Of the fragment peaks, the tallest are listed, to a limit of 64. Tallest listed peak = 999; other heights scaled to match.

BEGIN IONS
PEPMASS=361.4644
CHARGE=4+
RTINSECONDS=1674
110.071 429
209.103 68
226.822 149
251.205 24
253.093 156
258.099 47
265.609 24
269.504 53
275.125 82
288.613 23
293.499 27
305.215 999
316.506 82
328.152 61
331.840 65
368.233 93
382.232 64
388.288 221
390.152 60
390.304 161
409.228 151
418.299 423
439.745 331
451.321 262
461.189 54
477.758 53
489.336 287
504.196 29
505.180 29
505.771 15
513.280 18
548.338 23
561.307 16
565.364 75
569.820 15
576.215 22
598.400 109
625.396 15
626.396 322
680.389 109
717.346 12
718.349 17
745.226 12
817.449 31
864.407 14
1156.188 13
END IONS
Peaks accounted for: y1+ +K[TMTpro] at 451.321; y2+ +N at 565.364; y3+ +D at 680.389; y4+ +H at 817.449; y4++ at 409.228; y5++ +H at 477.758; y6++ +A at 513.280; b1+ +[TMTpro]-L at 418.299; b2+ +A at 489.336; b3+ +H at 626.396; b4++ +H at 382.232; b5++ +D at 439.745; b5+++ at 293.499; y2-NH3+ at 548.338; a1+ at 390.304; a3+ at 598.400; int. AH at 209.103; int. HD at 253.093; int. HH at 275.125; int. HHD at 390.152; int. AHHD at 461.189; int. HHDN at 504.196; imm(H) at 110.071; intact tag at 305.215
Best candidate: [TMTpro]-LAHHDNK[TMTpro]
Chance of being right: 99%
Also possible: none found
Modifications: a TMTpro tag on the N-terminus and a TMTpro tag on K7
Precursor error: -0.1 ppm
Explained intensity: 81%
Backbone bonds with an ion: 6 of 6
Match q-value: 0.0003
Organism: Bdellovibrio bacteriovorus
Precursor neutral mass: 1441.828 Da

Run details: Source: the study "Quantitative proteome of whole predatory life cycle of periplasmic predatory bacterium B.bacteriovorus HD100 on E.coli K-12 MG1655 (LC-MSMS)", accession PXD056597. Species: Bdellovibrio bacteriovorus HD100. The sample: strain: HD100 and K-12 MG1655; material: cell pellet; genotype: wild type; medium: Ca/HEPES buffer. Proteins were cut into peptides with trypsin. Spectrometer: Orbitrap Fusion Lumos.